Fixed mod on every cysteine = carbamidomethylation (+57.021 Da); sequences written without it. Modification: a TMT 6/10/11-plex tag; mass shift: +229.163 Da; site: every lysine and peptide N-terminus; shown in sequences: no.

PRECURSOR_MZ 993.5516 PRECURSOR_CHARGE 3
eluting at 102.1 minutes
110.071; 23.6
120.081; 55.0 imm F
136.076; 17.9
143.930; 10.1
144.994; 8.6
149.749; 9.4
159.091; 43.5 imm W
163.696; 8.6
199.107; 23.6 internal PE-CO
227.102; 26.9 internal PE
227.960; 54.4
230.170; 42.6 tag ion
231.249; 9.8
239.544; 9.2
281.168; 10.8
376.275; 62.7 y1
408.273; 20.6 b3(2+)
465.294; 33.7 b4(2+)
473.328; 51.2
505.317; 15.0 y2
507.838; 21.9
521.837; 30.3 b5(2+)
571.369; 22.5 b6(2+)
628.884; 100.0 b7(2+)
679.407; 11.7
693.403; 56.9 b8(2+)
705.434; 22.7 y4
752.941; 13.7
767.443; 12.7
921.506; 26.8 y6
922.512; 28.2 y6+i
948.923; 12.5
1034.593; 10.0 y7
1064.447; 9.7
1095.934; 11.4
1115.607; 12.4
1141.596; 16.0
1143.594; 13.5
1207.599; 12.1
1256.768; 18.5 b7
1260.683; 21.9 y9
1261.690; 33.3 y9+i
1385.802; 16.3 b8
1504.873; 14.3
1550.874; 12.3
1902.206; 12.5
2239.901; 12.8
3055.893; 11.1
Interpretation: KLDNIVDEFWPEISESIEK - high
Mods: only the fixed ones | Molecular formula: C128[13C]12H219N26[15N]3O41 | Precursor mass error: +2.4 ppm | Share of listed intensity explained: 63% | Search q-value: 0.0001 | Source protein: 26S proteasome non-ATPase regulatory subunit 1 (Rpn2, Q9V3P6) | Position in protein: 27-45

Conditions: The sample under study is from Drosophila melanogaster. The sample: material: embryos; time: 18-24 h after egg laying; extract: anti-HA immunoprecipitation; mixed conditions: BRWD3-HA IP and Oregon-R control IP, 3 replicates each. Proteins were cut into peptides with trypsin. Mass spectrometer Orbitrap Fusion, fragmentation HCD.